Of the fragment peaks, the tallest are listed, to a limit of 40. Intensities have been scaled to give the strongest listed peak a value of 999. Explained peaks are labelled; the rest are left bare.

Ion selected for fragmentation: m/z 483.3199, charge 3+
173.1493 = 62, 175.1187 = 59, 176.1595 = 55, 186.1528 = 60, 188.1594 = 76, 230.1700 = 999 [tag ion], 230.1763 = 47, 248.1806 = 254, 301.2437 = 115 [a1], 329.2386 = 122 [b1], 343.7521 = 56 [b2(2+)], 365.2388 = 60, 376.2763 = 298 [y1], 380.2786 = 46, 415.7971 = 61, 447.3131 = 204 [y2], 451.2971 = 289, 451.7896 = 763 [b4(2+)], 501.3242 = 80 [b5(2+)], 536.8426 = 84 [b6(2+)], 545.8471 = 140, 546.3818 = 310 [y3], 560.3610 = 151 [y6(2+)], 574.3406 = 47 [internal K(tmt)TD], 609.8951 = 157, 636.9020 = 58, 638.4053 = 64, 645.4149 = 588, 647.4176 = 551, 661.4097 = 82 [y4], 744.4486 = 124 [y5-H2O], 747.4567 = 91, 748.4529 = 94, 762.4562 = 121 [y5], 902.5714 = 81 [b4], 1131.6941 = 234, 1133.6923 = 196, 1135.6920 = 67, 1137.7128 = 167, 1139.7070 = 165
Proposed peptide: (tmt)-VK(tmt)TDVAK(tmt)
Probability: 0.99
PTMs: a TMT 6/10/11-plex tag on the N-terminus, a TMT 6/10/11-plex tag on K2 and a TMT 6/10/11-plex tag on K7; Elemental formula: C57[13C]12H121N12[15N]3O17; Monoisotopic mass: 1446.9378 Da; Error: +0.0 ppm; Intensity explained: 50%; From protein: DCC-interacting protein 13-beta (Appl2, B4F779); Position in protein: 159-165

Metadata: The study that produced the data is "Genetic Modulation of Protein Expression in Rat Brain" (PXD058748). Organism of origin: Rattus norvegicus. Sample conditions: material: whole brain. Protease used: trypsin. Fragmentation: HCD; instrument: Orbitrap Fusion.